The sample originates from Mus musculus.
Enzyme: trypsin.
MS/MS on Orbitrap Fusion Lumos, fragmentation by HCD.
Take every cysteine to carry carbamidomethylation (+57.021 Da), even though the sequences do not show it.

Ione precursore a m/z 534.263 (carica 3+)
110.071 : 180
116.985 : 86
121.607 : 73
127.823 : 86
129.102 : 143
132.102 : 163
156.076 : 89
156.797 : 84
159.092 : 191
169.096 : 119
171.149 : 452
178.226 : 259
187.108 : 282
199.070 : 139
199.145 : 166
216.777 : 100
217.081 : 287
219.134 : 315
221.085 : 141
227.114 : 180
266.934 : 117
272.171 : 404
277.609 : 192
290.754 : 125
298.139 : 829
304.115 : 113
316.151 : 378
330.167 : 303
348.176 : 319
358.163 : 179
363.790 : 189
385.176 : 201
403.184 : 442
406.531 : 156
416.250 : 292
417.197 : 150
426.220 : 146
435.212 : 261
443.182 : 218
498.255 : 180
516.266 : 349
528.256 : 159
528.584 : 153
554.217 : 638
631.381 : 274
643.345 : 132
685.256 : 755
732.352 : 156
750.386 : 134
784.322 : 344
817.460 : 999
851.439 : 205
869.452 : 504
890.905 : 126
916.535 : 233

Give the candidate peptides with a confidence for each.
HCQQMVWSKPTAK
Match confidence: very strong

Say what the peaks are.
mz,ion
416.25,y4
631.38,y6
817.46,y7
916.54,y8
732.35,y12^2
554.22,b4
277.61,b4^2
685.26,b5
784.32,b6
129.10,y1-H2O
643.35,y11-H2O^2
528.26,prec-H2O^3
528.58,prec-NH3^3
417.20,internal MVW
110.07,H immonium
159.09,W immonium

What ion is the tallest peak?
The peak at m/z 817.460 belongs to y7, i.e. the last 7 residues (WSKPTAK), charge 1+.

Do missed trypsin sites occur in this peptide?
No, none.

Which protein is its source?
Prosaposin (Psap, Q61207), residues 47 to 59.

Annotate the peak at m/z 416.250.
The signal at m/z 416.250 is annotated y4: the last 4 residues (PTAK), charge 1+.